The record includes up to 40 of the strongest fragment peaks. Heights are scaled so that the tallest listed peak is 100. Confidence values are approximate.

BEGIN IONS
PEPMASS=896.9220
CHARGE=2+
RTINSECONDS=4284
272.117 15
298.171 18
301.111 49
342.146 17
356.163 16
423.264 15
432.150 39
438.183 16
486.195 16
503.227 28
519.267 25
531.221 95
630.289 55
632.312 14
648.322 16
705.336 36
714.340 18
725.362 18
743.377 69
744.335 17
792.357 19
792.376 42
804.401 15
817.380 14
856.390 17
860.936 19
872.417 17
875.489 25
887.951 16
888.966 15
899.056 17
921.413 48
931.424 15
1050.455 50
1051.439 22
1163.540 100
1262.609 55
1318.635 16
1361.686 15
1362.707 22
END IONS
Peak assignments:
y9: 1163.540
b5: 531.221
b7: 743.377
b6: 630.289
y10: 1262.609
y8: 1050.455
b3: 301.111
y7: 921.413
y6: 792.376
b4: 432.150
y5: 705.336
a5: 503.227
y3: 519.267
b7-H2O: 725.362
b8: 872.417
y4: 648.322
y11: 1361.686
Possible identities:
  GDQMVVLEESGEWWK (near certain, 99%)
Chemical formula: C80H117N19O26S
Explained intensity: 66%
Protein match: Tyrosine-protein kinase HCK (HCK, P08631)

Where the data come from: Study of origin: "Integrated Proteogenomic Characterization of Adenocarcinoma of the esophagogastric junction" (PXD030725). Sample organism: Homo sapiens. Conditions of this sample: material: esophagogastric junction tissue. Proteins were cut into peptides with trypsin. Recorded on autoflex.